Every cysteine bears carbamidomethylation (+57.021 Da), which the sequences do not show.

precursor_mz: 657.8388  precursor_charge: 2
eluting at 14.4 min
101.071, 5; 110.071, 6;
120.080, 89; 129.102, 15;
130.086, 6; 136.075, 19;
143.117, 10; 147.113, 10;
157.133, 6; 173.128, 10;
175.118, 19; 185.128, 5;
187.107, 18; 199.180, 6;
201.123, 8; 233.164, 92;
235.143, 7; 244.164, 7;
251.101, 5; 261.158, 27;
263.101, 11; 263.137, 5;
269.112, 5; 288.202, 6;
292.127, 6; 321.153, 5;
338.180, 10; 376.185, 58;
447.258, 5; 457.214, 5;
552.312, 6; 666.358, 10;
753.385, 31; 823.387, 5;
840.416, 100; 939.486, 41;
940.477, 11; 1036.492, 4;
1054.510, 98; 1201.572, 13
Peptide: LFDVSSNTIYR
Posterior probability: 99%
Modifications: none
Elemental formula: C59H91N15O19
Monoisotopic mass: 1313.6616 Da
Precursor error: +1.1 ppm
Bonds covered: 9 of 10
From protein: WD40 repeat-containing protein (DDB_G0293070, Q54CB5)
Precursor neutral mass: 1313.663 Da
Order taken from the database: T8-I9
Identified fragments: imm(F) 120.08 | imm(Y) 136.08 | y1 175.12 | internal VS 187.11 | a2 233.16 | b2 261.16 | internal FD 263.10 | y2-17 321.15 | y2 338.18 | b3 376.19 | y4 552.31 | y5 666.36 | y6 753.39 | y7-17 823.39 | y7 840.42 | y8 939.49 | y9-18 1036.49 | y9 1054.51 | y10 1201.57

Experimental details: Species in the dataset: Dictyostelium discoideum and Salmonella enterica subsp. enterica serovar Typhimurium str. 14028S. Vacuole-enriched fractions run on NuPAGE 4-12% gel, each lane cut into 10 slices, reduced, alkylated, in-gel trypsin digestion, C18 desalting; nano-LC (EASY-nLC 1000, 15 cm C18, 30 min gradient) on Q Exactive Plus, DDA top-10 HCD. Conditions of this sample: fraction: gel slice 3. Proteins were proteolysed with trypsin. Fragmentation = HCD.